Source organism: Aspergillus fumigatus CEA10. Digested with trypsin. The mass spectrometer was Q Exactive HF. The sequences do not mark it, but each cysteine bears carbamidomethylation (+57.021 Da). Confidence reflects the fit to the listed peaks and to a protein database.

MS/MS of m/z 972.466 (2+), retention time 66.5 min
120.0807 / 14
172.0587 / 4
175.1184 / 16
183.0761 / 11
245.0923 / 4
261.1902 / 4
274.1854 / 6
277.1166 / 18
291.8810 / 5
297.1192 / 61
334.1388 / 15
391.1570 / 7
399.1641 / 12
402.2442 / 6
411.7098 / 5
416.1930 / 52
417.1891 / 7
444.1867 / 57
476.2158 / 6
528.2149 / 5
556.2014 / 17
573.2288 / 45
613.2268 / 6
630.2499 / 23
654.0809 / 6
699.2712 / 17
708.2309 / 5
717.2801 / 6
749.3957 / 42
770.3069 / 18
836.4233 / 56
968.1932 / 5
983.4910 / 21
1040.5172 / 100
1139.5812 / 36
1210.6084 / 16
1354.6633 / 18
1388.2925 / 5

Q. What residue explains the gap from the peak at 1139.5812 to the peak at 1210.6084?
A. The spacing comes out at 71.0272. That corresponds to alanine (A), residue mass 71.0371.

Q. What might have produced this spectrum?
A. QANFEGSAVGFSPSYQVR
Conf.: 99%

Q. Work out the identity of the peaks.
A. y1 175.1184, y2 274.1854, y3 402.2442, y6 749.3957, y7 836.4233, y8 983.4910, y9 1040.5172, y10 1139.5812, y11 1210.6084, y13 1354.6633, b2-NH3 183.0761, b3-NH3 297.1192, b4-NH3 444.1867, b5-NH3 573.2288, b6-NH3 630.2499, b7-NH3 717.2801, int(FE) 277.1166, int(FEG) 334.1388, int(NFE) 391.1570, int(PSYQ) 476.2158, imm(F) 120.0807